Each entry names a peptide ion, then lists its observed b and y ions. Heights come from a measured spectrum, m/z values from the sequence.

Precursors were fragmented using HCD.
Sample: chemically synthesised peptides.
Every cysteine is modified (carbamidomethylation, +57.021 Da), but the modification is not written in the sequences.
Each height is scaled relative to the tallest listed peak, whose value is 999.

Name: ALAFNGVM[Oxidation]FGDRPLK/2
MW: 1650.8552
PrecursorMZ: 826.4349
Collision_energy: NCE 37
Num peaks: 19
147.113 120 y1+
185.128 999 b2+
256.166 609 b3+
260.197 20 y2+
357.250 90 y3+
403.234 30 b4+
490.255 40 y8++
513.351 330 y4+
568.300 20 y10++
625.322 30 y11++
685.399 290 y6+
698.856 30 y12++
832.468 330 y7+
979.503 250 y8+
1078.571 30 y9+
1135.593 140 y10+
1249.636 100 y11+
1396.704 40 y12+
1467.741 40 y13+

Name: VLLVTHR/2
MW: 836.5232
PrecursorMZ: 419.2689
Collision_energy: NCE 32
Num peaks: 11
175.119 180 y1+
213.160 410 b2+
256.651 10 y4++
312.178 50 y2+
313.193 90 y5++
326.244 60 b3+
369.735 40 y6++
413.226 330 y3+
512.294 509 y4+
625.378 999 y5+
738.462 170 y6+

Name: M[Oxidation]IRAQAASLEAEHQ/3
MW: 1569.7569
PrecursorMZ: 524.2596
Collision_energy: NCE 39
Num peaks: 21
147.076 210 y1+
244.636 20 b4++
261.127 20 b2+
284.135 999 y2+
308.665 330 b5++
344.184 180 b6++
379.703 20 b7++
413.178 170 y3+
417.228 60 b3+
423.219 20 b8++
484.215 340 y4+
488.265 100 b4+
613.258 380 y5+
616.324 569 b5+
687.361 609 b6+
726.342 120 y6+
758.398 190 b7+
813.374 170 y7+
845.430 200 b8+
884.411 30 y8+
958.514 20 b9+

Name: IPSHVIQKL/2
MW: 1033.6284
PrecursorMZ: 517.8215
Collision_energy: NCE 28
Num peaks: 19
132.102 50 y1+
211.144 60 b2+
260.197 140 y2+
298.176 20 b3+
369.237 60 y6++
388.255 20 y3+
412.753 50 y7++
435.235 40 b4+
452.274 150 b8++
461.279 999 y8++
501.340 40 y4+
534.303 130 b5+
600.408 50 y5+
647.388 100 b6+
737.467 60 y6+
775.446 180 b7+
824.499 160 y7+
903.541 40 b8+
921.552 180 y8+

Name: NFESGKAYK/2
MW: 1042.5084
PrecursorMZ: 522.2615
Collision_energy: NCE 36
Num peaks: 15
147.113 370 y1+
262.119 310 b2+
310.176 180 y2+
327.184 20 y6++
381.213 320 y3+
391.161 150 b3+
391.706 30 y7++
465.240 150 y8++
509.308 60 y4+
566.330 210 y5+
653.362 869 y6+
734.347 70 b7+
782.404 999 y7+
897.410 20 b8+
929.473 110 y8+

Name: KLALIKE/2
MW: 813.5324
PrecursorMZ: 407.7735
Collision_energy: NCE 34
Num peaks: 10
148.060 500 y1+
242.186 444 b2+
276.155 999 y2+
313.223 83 b3+
389.239 250 y3+
426.307 277 b4+
502.324 83 y4+
539.392 222 b5+
573.361 361 y5+
686.445 194 y6+

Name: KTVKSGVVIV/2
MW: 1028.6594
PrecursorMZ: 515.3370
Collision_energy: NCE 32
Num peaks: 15
118.086 110 y1+
230.150 20 b2+
231.170 360 y2+
329.218 80 b3+
350.721 40 b7++
400.255 230 b8++
456.797 120 b9++
457.313 130 b4+
544.345 30 b5+
601.367 30 b6+
700.435 280 b7+
701.456 80 y7+
799.504 999 b8+
901.572 50 y9+
912.588 140 b9+